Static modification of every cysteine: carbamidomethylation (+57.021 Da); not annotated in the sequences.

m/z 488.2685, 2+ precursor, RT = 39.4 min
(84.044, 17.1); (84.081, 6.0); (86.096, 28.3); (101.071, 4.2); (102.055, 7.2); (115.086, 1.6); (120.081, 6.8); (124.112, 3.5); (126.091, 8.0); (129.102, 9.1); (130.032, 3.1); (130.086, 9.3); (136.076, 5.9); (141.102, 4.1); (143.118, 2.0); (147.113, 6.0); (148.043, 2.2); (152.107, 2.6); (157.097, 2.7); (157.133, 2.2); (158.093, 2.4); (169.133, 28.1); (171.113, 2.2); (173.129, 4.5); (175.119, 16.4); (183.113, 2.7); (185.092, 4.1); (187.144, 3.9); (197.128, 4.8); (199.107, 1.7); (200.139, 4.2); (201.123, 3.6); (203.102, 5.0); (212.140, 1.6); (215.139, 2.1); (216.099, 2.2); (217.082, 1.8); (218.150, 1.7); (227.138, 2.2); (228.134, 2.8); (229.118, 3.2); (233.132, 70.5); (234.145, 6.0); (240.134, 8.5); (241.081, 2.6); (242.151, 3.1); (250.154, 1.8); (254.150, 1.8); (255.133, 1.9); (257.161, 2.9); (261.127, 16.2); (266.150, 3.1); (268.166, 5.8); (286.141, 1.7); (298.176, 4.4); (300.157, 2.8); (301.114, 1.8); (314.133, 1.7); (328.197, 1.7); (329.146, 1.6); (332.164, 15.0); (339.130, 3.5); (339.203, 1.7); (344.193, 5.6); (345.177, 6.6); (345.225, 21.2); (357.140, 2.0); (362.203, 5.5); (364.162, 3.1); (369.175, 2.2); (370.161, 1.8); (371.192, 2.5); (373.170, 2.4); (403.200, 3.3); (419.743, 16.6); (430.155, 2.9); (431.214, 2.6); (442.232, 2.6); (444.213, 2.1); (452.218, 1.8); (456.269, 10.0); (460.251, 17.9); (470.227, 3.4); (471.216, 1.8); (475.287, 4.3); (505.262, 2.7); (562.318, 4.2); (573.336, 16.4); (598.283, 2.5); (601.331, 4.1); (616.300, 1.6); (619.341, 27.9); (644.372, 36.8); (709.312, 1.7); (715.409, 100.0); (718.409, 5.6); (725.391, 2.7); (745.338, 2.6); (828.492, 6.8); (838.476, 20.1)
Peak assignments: y1 (175.119); y3 (345.225); y4 (460.251); y5 (573.336); y6 (644.372); y7 (715.409); y8 (828.492); b2 (261.127); b3 (332.164); b4 (403.200); y1-NH3 (158.093); y2-NH3 (257.161); y3-NH3 (328.197); b2-CH4SO (197.128); b3-CH4SO (268.166); b4-CH4SO (339.203); a2 (233.132); precursor-CH4SO++ (456.269); int. AV-CO (143.118); int. AV (171.113); int. ID-CO (201.123); int. ID (229.118); int. DAV (286.141); int. AID (300.157); int. AAID (371.192); immonium L/I (86.096)
Leading candidate: M(ox)IAAIDAVR [0.99]
PTMs: oxidation on M1; Chemical formula: C41H74N12O13S; Calculated monoisotopic mass: 974.5219 Da; Intensity explained: 53%; Cleavages seen: 7 of 8; Protein: Chorismate synthase (KIW84_064972, A0A9D5A8Z2); Location: 244-252; Organism: Pisum sativum; Residues the ladder does not order: A7-V8

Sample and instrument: The analysed material came from Lathyrus oleraceus. Sample conditions: material: chloroplast membrane fraction; extract: sucrose gradient membrane fraction, in-gel tryptic digest. Digestion was done with trypsin. Measured on Orbitrap Eclipse.